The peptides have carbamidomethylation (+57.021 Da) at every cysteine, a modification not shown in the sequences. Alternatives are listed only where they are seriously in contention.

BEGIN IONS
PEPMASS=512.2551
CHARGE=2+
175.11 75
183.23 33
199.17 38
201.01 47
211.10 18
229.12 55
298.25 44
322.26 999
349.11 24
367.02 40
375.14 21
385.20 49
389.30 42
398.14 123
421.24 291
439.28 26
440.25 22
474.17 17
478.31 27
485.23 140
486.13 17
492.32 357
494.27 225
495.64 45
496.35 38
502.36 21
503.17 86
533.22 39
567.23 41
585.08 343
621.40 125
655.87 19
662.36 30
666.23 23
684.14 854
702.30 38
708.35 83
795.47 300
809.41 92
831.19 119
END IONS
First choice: EVSSEAVFR
Match confidence: secure, 99%
Mods: none
Molecular formula: C44H70N12O16
Explained intensity: 53%
Bond coverage: 7 of 8
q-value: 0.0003
Measured neutral mass: 1022.496 Da
Order taken from the database: E1-V2
Annotation: 175.11 = y1; 322.26 = y2; 421.24 = y3; 492.32 = y4; 621.40 = y5; 708.35 = y6; 795.47 = y7; 398.14 = y7^2; 229.12 = b2; 702.30 = b7; 211.10 = b2-H2O; 298.25 = b3-H2O; 385.20 = b4-H2O; 503.17 = p-H2O^2

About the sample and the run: Organism(s): Oryza sativa. Conditions of this sample: material: undifferentiated cultured cells; extract: tryptic digest; fraction: IEF fraction 1. For digestion, trypsin was used. MS/MS acquired on LTQ Orbitrap. MS2 resolution: low (0.5 m/z tolerance).